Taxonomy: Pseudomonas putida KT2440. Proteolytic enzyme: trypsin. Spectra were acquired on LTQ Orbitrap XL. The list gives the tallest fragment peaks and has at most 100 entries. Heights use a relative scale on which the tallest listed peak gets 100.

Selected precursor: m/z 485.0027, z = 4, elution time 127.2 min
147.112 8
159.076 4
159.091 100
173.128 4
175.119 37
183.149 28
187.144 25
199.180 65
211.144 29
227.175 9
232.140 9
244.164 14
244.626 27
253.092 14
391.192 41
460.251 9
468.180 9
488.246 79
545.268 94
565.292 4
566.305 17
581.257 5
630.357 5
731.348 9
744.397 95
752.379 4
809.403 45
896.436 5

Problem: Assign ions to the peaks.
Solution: 175.119: y1, 391.192: y3, 488.246: y4, 244.626: y4^2, 545.268: y5, 731.348: y6, 253.092: b2, 468.180: b4, 581.257: b5, 183.149: internal PL-CO, 199.180: internal LI-CO, 211.144: internal PL, 227.175: internal LI, 159.091: imm. W

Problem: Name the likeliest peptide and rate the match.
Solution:
1. HDNTLSKPLISWGPSER [99%]

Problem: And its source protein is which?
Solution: site-specific DNA-methyltransferase (adenine-specific) (hsdM, Q88DS8), residues 252 to 268.